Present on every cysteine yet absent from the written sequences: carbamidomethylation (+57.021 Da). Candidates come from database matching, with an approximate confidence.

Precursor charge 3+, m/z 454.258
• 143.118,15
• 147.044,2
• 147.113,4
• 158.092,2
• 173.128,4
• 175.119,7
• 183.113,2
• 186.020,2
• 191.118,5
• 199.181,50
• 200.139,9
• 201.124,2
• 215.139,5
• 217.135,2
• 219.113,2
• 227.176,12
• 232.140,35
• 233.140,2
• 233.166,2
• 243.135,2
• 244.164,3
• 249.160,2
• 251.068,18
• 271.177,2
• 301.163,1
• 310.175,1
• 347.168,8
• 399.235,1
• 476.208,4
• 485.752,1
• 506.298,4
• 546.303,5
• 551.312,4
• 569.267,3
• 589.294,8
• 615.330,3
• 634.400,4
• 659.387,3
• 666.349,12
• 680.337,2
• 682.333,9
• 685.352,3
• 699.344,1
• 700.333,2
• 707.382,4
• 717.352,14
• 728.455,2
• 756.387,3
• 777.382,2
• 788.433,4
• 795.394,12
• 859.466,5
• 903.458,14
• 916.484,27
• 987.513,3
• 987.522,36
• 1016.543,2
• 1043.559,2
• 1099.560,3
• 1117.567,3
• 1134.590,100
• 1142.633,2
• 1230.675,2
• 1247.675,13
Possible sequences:
* LIFAGK(me)QLEDGR, 90%
Calculated mass: 1359.7510 Da
Bonds covered: 11 of 11
Identified fragments:
175.119: y1
232.140: y2
347.168: y3
476.208: y4
589.294: y5
717.352: y6
859.466: y7
916.484: y8
987.522: y9
1134.590: y10
1247.675: y11
227.176: b2
158.092: y1-17
699.344: y6-18
700.333: y6-17
485.752: y9-17(2+)
1117.567: y10-17
615.330: y11-18(2+)
199.181: a2
191.118: int(FA-28)
200.139: int(GK(me))
215.139: int(LE-28)
219.113: int(FA)
243.135: int(LE)
271.177: int(K(me)Q)
399.235: int(AGK(me)Q)

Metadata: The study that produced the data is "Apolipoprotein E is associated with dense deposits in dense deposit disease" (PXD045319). Sampled organism(s): Homo sapiens. Experimental condition: material: laser-microdissected glomeruli (FFPE kidney biopsy); clinical group: C3 glomerulonephritis. Proteolysis was carried out with trypsin.